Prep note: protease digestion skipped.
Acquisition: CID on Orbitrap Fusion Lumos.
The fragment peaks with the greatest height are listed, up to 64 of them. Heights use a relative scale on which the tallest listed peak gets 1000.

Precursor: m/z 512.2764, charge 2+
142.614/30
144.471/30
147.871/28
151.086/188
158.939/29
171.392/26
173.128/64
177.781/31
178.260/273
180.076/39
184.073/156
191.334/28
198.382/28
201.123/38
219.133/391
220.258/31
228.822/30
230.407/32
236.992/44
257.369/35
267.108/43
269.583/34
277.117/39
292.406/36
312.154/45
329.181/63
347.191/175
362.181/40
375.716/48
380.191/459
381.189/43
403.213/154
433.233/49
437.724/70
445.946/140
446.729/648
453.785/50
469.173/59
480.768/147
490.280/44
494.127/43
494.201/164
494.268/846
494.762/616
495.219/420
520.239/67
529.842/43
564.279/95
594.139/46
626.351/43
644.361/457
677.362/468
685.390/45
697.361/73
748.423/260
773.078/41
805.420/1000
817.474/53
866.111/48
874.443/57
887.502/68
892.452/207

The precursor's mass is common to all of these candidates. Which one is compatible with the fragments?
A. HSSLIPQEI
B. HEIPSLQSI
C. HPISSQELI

The answer is B, HEIPSLQSI. Matches (b and y ions) = 2 for A, 11 for B and 2 for C.

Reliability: very high
Peak annotations: 201.123 is y2-H2O | 219.133 is y2 | 267.108 is b2 | 329.181 is y3-H2O | 347.191 is y3 | 362.181 is b3-H2O | 380.191 is b3 | 403.213 is b7²⁺ | 437.724 is b8-H2O²⁺ | 446.729 is b8²⁺ | 564.279 is b5 | 626.351 is y6-H2O | 644.361 is y6 | 677.362 is b6 | 805.420 is b7 | 874.443 is b8-H2O | 892.452 is b8